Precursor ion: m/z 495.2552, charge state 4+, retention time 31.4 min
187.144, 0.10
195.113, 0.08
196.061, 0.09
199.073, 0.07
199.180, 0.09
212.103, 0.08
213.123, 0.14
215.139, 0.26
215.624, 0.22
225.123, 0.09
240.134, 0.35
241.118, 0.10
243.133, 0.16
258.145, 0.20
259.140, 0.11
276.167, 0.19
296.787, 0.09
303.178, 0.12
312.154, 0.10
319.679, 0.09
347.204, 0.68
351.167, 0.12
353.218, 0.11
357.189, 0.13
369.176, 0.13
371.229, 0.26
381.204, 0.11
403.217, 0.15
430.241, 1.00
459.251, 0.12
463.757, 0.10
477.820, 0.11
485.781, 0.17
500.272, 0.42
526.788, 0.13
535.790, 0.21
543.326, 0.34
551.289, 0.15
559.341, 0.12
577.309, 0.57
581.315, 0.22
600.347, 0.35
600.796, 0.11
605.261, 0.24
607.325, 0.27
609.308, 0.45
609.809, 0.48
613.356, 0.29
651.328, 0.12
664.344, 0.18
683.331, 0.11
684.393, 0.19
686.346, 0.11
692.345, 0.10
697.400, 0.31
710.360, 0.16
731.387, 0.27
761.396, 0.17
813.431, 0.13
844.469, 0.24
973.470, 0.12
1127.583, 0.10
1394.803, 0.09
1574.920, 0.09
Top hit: KEIEIAEKEM[Oxidation]PGLM[Oxidation]ATR
Chance of being right: 99%
Mods: oxidation on M10 and oxidation on M14 | Molecular formula: C83H144N22O29S2 | Mass error: +0.3 ppm | Share of listed intensity explained: 58% | Protein: Adenosylhomocysteinase (ahcY, Q8KEG8) | Precursor neutral mass: 1976.992 Da | Order not fixed by the main ion series: K1-E2, K8-E9, L13-M14, T16-R17
Marked peaks:
240.134: b2-H2O+
241.118: b2-NH3+
258.145: b2+
259.140: y2-NH3+
276.167: y2+
347.204: y3+
353.218: b3-H2O+
371.229: b3+
381.204: y7++
430.241: y4-CH4SO+
500.272: b4+
526.788: b9-H2O++
535.790: b9++
543.326: y5-CH4SO+
600.347: y6-CH4SO+
600.796: b10-NH3++
607.325: y5+
609.308: b10++
609.809: b10++ iso1
613.356: b5+
651.328: y12-CH4SO++
664.344: y6+
683.331: y12++
684.393: b6+
686.346: b12++
697.400: y7-CH4SO+
761.396: y7+
813.431: b7+

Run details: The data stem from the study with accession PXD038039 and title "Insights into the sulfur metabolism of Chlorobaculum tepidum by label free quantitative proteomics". The biological source of the sample is Chlorobaculum tepidum TLS. Conditions of this sample: material: extracellular sulfur globules; time: 20 hours post incubation. The protein sample was treated with trypsin for digestion. MS/MS fragmentation: HCD.